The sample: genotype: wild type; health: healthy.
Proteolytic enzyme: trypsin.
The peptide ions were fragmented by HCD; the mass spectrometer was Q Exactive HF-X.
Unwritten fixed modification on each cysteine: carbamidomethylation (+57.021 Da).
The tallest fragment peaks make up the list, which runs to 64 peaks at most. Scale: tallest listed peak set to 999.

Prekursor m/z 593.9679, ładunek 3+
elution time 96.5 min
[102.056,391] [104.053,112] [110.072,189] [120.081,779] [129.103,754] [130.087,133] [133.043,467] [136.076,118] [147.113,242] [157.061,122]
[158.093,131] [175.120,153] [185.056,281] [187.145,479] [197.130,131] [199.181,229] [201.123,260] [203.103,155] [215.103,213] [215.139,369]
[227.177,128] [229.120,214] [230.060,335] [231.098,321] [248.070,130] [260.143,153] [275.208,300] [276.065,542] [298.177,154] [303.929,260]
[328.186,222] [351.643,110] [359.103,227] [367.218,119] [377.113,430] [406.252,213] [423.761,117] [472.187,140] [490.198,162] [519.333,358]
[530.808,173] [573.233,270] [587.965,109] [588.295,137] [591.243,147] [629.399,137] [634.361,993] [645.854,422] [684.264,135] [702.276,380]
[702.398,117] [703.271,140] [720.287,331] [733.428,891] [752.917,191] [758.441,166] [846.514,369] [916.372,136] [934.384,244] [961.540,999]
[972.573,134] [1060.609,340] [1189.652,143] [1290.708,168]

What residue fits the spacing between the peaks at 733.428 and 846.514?
gap=113.086; residue=leucine or isoleucine (L/I); residue mass=113.084

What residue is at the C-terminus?
K (lysine).

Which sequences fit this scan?
1. CDTLTEVDLVDLMKK (99%)

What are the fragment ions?
y8 at 961.54, y5 at 634.36, y6 at 733.43, y1-18 at 129.10, b2 at 276.07, TL-28 internal at 187.15, a1 at 133.04, b3 at 377.11, y11(2+) at 645.85, immonium E at 102.06, b6-18 at 702.28, TL internal at 215.14, y7 at 846.51, y4 at 519.33, y9 at 1060.61, b6 at 720.29, TE internal at 231.10, y2 at 275.21, b5-18 at 573.23, EV-28 internal at 201.12, b8 at 934.38, y1 at 147.11, b3-18 at 359.10, VDL internal at 328.19, EV internal at 229.12, y3 at 406.25, VD internal at 215.10, y13(2+) at 752.92, y9(2+) at 530.81, y11 at 1290.71, b4 at 490.20, TE-28 internal at 203.10, MK internal at 260.14, b5 at 591.24, y10 at 1189.65, b4-18 at 472.19, p-17(3+) at 588.30, b8-18 at 916.37, y1-17 at 130.09, TL-18 internal at 197.13, a2 at 248.07, y6(2+) at 367.22, y12(2+) at 702.40, y7(2+) at 423.76, immonium M at 104.05, p-18(3+) at 587.97

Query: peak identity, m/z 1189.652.
The m/z 1189.652 peak is y10, meaning the last 10 residues (EVDLVDLMKK), charge 1+.